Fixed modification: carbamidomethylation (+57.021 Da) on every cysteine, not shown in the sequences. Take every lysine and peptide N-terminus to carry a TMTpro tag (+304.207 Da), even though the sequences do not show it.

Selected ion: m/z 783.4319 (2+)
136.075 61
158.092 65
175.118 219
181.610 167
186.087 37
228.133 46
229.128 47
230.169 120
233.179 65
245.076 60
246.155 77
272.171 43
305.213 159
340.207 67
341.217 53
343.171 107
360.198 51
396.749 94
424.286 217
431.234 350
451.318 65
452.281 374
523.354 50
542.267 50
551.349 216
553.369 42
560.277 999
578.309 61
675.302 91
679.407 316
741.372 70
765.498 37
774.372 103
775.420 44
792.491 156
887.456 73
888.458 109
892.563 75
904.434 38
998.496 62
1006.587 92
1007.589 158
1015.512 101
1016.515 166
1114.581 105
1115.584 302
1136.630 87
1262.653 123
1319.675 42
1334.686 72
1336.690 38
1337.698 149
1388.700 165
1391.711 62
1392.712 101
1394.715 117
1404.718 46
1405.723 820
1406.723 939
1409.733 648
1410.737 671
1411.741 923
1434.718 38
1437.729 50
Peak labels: 175.118 is y1, 246.155 is y2, 360.198 is y3, 431.234 is y4, 560.277 is y5, 675.302 is y6, 774.372 is y7, 887.456 is y8, 1015.512 is y9, 1114.581 is y10, 452.281 is b1, 551.349 is b2, 679.407 is b3, 792.491 is b4, 1006.587 is b6, 158.092 is y1-NH3, 229.128 is y2-NH3, 343.171 is y3-NH3, 542.267 is y5-H2O, 424.286 is a1, 523.354 is a2, 341.217 is internal-VQI, 305.213 is cleaved tag
Peptide call: FVQIVDEANAR
Conf.: 0.99
Elemental formula: C63[13C]7H113N17[15N]2O21
Bonds covered: 10 of 10
Protein: Dual specificity protein phosphatase 23 (DUSP23, Q9BVJ7)
Residues: 77-87
Neutral mass: 1564.849 Da
Residues the ladder does not order: none

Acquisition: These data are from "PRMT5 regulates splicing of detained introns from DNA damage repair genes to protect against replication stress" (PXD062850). Species: Homo sapiens. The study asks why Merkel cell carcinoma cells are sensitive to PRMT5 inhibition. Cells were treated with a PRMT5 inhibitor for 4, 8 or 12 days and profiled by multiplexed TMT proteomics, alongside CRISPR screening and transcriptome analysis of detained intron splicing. Proteins were digested with trypsin. Note that the data were acquired on Orbitrap Eclipse with HCD fragmentation.